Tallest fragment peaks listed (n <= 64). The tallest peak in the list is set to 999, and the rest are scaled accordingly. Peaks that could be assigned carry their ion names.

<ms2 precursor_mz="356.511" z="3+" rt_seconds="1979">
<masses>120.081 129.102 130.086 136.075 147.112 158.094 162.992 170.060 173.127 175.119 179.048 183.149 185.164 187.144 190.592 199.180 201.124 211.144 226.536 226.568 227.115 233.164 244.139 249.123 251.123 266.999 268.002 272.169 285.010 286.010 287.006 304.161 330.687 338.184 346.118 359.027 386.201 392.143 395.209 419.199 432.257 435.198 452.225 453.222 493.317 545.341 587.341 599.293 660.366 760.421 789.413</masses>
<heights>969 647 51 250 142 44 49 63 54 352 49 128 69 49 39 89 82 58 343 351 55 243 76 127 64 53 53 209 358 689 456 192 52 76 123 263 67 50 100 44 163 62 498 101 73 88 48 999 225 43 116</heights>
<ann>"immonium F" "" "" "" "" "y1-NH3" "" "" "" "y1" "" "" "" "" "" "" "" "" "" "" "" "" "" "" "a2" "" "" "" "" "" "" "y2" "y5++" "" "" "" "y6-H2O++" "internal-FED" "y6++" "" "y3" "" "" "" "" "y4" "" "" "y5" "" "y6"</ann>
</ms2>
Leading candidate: MFEDLKER - 99%
Chemical formula: C46H74N12O15S | Explained intensity: 26% | Bonds covered: 6 of 7 | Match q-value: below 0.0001 | Source protein: Dinitrogenase iron-molybdenum cofactor biosynthesis domain-containing protein (Ferpe_1872, H9UEH8) | Cleavage: one end was not made by the enzyme

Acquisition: The specimen is from Fervidobacterium pennivorans DSM 9078. Sample conditions: strain: DSM 9078; genome: CP003260. Digestion of the proteins employed trypsin. Measured on Orbitrap Exploris 480.